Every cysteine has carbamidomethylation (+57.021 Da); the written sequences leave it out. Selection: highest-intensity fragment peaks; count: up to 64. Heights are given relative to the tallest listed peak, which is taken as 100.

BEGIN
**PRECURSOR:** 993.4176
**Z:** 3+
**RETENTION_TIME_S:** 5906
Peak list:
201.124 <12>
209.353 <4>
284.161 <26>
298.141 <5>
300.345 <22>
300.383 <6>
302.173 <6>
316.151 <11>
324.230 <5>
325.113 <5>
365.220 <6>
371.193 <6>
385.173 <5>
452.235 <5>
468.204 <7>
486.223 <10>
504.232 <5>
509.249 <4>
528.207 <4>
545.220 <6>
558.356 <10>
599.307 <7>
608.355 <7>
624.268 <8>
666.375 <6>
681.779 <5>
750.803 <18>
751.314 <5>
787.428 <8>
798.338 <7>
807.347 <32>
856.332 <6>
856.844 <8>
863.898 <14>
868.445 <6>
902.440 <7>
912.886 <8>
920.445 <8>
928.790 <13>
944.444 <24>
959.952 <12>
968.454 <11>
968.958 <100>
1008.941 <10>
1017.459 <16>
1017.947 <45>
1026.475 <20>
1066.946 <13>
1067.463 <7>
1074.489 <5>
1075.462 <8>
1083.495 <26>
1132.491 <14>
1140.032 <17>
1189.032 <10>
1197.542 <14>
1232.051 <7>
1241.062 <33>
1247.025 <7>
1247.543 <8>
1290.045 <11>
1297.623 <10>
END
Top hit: TSLSDLNDPIILS(ph)S(ph)DDDDDNDR(+6)TNR(+6)
Confidence: very high, 99%
Modified residues: phosphorylation on S13, phosphorylation on S14, a heavy SILAC label on R22 and a heavy SILAC label on R25; Calculated monoisotopic mass: 2977.2266 Da; Error: +1.5 ppm; Explained intensity: 34%; Bonds covered: 10 of 24; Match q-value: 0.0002; From protein: Sentrin-specific protease 6 (SENP6, Q9GZR1); Protein positions: 323-347; Neutral mass: 2977.231 Da
Peak labels: 1017.947 y17-H3PO4 2+; 284.161 b3-H2O; 1017.459 y8; 1132.491 y9; 1066.946 y17 2+; 1290.045 y22-H3PO4 2+; 316.151 internal LSD; 486.223 b5-H2O; 558.356 y4; 1189.032 y20-H3PO4 2+; 1247.543 y10; 1075.462 y18-H3PO4 2+; 912.886 y15-H3PO4 2+; 787.428 y6; 624.268 y10 2+; 902.440 y7; 599.307 b6-H2O; 302.173 b3; 856.332 y14-H3PO4 2+; 371.193 b4-H2O; 504.232 b5; 324.230 internal PII; 681.779 y11 2+; 298.141 internal LSD-H2O; 509.249 y8 2+

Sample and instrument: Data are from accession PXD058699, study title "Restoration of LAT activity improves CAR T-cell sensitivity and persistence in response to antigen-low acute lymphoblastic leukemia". Taxon: Homo sapiens. Conditions of this sample: strain: Jurkat (CD22BBz CAR clone) co-incubated with NALM6; material: cells; time: 15 min co-incubation; extract: phosphopeptides (TiO2 and Fe-NTA enrichment); fraction: high pH fraction 6. The proteins had been digested by trypsin. Instrument: Q Exactive HF-X (fragmentation by HCD).